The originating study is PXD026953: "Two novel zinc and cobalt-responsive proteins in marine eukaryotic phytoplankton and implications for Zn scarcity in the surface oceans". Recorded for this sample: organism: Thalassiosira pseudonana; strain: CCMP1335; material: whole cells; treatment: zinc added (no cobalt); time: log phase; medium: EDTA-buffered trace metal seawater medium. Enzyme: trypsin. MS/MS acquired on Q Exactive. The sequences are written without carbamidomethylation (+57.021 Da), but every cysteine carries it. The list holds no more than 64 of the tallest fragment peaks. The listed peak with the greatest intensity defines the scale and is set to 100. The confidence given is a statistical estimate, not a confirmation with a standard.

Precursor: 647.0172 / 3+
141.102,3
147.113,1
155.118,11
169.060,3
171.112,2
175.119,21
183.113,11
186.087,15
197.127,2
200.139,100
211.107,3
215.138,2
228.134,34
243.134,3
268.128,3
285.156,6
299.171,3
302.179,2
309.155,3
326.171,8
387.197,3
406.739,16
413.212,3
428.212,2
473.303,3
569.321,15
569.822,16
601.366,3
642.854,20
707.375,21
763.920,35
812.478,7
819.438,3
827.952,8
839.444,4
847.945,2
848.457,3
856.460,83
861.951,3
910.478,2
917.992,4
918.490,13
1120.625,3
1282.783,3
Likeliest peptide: NIGQLEFPLDAVVRPDR (99%)
Elemental formula: C86H139N25O26
Error: -1.3 ppm
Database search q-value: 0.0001
Residues the ladder does not order: N1-I2, P8-D10, A11-R14, P15-D16
Explained peaks: int IG 171.112 | y(1) 175.119 | int GQ 186.087 | a(2) 200.139 | b(2)-17 211.107 | int LE-28 215.138 | b(2) 228.134 | int LE 243.134 | b(3)-17 268.128 | b(3) 285.156 | int IGQ 299.171 | int PLD 326.171 | y(3) 387.197 | y(7)^2+ 406.739 | b(4) 413.212 | int GQLE 428.212 | y(10)^2+ 569.321 | y(10)^2+ isotope 569.822 | y(11)^2+ 642.854 | y(12)^2+ 707.375 | y(13)^2+ 763.920 | y(7) 812.478 | y(14)-17^2+ 819.438 | y(14)^2+ 827.952 | y(15)-17^2+ 847.945 | y(15)^2+ 856.460 | y(8)-17 910.478